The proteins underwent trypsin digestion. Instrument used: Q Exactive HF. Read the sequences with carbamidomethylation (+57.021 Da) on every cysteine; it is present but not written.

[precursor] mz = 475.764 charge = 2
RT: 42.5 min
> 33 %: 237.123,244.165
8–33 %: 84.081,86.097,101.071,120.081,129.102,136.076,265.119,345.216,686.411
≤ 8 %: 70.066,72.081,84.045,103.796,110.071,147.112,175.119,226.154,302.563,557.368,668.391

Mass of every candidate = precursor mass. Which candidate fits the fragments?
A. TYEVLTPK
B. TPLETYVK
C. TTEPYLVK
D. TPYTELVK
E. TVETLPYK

A, TYEVLTPK. For the b and y ions, the match counts are 6 for A, 1 for B, 1 for C, 1 for D and 1 for E.

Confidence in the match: high, 99%
Peaks accounted for:
| m/z | ion |
|---|---|
| 147.11 | y_1 |
| 244.17 | y_2 |
| 345.22 | y_3 |
| 557.37 | y_5 |
| 686.41 | y_6 |
| 265.12 | b_2 |
| 129.10 | y_1-H2O |
| 226.15 | y_2-H2O |
| 668.39 | y_6-H2O |
| 237.12 | a_2 |
| 70.07 | immonium P |
| 72.08 | immonium V |
| 84.05 | immonium E-H2O |
| 84.08 | immonium K-NH3 |
| 86.10 | immonium L/I |
| 136.08 | immonium Y |